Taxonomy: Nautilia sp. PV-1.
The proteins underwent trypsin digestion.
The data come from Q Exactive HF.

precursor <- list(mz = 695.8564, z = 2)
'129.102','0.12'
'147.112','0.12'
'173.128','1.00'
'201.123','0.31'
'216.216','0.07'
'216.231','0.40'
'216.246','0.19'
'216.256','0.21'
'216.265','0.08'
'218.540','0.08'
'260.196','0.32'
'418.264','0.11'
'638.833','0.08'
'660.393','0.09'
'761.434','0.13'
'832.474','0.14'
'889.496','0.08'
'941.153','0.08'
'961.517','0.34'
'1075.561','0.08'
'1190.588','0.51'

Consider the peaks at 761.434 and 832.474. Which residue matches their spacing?
The gap comes to 71.040. The residue that fits is alanine (A), residue mass 71.037.

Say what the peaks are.
y1-H2O = 129.102 | y1 = 147.112 | a2 = 173.128 | b2 = 201.123 | y4 = 418.264 | y6 = 660.393 | y7 = 761.434 | y8 = 832.474 | y9 = 961.517 | y10 = 1075.561 | y11 = 1190.588

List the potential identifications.
TVDNEATLEISAK
Confidence in the match: 99%

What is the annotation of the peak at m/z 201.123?
The peak at m/z 201.123 belongs to b2, i.e. the first 2 residues (TV), charge 1+.

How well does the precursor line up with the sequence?
That is an error of -0.4 ppm, since the calculated m/z is 695.8566.

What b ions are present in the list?
b2.

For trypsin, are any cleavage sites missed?
Count: 0.